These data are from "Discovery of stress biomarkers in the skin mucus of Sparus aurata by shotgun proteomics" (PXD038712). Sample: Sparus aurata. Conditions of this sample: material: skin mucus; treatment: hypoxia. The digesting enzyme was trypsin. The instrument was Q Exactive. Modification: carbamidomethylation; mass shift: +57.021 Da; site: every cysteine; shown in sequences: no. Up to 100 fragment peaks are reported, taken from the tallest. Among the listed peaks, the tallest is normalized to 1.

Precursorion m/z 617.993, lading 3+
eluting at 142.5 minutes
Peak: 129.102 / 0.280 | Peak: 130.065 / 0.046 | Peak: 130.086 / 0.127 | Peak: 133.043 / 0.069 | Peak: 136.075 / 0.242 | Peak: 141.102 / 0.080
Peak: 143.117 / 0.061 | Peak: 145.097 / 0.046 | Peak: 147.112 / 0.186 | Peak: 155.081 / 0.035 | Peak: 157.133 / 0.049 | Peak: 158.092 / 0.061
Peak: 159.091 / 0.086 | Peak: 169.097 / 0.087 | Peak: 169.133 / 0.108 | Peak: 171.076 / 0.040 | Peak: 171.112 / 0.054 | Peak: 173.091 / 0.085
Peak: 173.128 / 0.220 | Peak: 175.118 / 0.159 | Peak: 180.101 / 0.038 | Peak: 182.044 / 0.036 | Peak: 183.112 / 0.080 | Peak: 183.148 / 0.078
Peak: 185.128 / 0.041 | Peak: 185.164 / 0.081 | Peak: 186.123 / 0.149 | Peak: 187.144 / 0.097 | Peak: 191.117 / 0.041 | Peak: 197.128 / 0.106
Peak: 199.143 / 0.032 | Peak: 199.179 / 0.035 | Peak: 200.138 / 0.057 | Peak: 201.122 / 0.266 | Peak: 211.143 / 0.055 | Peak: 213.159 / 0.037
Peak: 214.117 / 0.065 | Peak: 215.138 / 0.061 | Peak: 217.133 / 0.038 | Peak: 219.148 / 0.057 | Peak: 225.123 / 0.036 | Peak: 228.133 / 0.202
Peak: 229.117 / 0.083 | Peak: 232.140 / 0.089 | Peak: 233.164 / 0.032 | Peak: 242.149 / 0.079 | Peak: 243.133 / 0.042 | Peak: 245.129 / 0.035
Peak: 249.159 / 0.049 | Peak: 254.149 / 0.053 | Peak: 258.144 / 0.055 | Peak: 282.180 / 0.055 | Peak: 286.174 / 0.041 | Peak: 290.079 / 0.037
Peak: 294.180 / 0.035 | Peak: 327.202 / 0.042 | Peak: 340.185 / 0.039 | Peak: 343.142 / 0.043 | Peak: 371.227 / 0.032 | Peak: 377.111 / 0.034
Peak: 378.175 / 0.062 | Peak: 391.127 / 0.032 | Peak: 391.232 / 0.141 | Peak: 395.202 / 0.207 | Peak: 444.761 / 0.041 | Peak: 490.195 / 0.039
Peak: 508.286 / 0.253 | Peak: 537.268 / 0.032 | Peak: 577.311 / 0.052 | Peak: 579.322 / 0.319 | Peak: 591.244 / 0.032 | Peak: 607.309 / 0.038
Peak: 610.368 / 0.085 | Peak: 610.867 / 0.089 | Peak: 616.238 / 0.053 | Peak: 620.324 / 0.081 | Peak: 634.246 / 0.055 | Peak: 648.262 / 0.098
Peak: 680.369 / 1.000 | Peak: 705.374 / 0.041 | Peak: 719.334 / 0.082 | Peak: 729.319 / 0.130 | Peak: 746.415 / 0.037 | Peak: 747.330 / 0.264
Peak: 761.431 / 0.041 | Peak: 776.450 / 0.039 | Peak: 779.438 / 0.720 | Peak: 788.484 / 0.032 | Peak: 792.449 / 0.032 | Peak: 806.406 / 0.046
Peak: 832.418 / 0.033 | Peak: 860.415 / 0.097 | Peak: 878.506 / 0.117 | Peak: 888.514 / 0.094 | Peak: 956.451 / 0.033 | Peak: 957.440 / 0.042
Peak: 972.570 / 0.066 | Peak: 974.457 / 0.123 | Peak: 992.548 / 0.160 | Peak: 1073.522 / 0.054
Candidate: LSCETGVINVVTALYGR
Match probability: 99%
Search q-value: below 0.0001
Observed mass: 1850.957 Da
Assignments: {"680.369": "y6+", "779.438": "y7+", "579.322": "y5+", "201.122": "b2+", "747.330": "b7+", "508.286": "y4+", "136.075": "Y immonium", "173.128": "a2+", "395.202": "y3+", "228.133": "internal IN", "992.548": "y9+", "175.118": "y1+", "186.123": "internal NV-CO", "729.319": "b7-H2O+", "974.457": "b9+", "878.506": "y8+", "648.262": "b6+", "860.415": "b8+", "232.140": "y2+", "173.091": "internal TA", "719.334": "a7+", "185.164": "internal VI-CO", "183.112": "b2-H2O+", "133.043": "C(cam) immonium", "214.117": "internal NV", "378.175": "y3-NH3+", "158.092": "y1-NH3+", "200.138": "internal IN-CO", "258.144": "internal TGV", "1073.522": "b10+", "157.133": "internal AL-CO", "145.097": "internal TA-CO", "343.142": "b3-H2O+", "957.440": "b9-NH3+", "327.202": "internal VIN", "286.174": "internal TAL", "185.128": "internal AL", "761.431": "y7-H2O+", "490.195": "b4+", "290.079": "internal CE", "746.415": "y14++", "213.159": "internal VI", "155.081": "internal TA-H2O", "377.111": "internal SCE", "956.451": "b9-H2O+", "832.418": "a8+", "591.244": "b5+", "391.127": "internal CET", "371.227": "internal TGVI", "199.143": "internal VV"}